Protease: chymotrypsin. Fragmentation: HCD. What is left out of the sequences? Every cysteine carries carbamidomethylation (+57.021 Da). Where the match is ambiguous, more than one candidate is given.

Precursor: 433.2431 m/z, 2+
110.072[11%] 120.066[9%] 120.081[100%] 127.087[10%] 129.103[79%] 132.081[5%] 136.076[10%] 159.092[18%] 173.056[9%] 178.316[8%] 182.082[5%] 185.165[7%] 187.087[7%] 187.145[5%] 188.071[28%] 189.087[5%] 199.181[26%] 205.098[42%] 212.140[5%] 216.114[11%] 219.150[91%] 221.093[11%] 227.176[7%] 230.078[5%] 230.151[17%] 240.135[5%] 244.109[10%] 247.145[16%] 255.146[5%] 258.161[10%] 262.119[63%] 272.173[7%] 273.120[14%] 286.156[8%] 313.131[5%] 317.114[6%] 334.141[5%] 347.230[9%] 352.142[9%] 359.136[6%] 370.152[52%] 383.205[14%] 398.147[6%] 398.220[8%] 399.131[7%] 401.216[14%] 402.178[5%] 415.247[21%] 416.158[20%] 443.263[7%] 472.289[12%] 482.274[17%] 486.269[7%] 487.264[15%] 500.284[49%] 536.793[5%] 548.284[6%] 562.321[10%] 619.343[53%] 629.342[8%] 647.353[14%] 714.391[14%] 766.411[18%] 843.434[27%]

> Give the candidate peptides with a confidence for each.
VFGGGTKVT (99%)

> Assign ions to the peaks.
120.066 y1, 120.081 immonium F, 219.150 a2, 247.145 b2, 262.119 internal FGG, 273.120 internal GGGT, 286.156 b3-H2O, 347.230 y3, 562.321 y6, 619.343 y7, 629.342 b7-H2O, 647.353 b7, 766.411 y8

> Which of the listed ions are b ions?
b2 and b7.

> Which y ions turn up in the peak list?
y1, y3, y6, y7 and y8.

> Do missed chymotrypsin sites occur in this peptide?
n = 1; after F2.

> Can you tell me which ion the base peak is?
The identity of the m/z 120.081 peak is immonium F: the immonium ion of phenylalanine.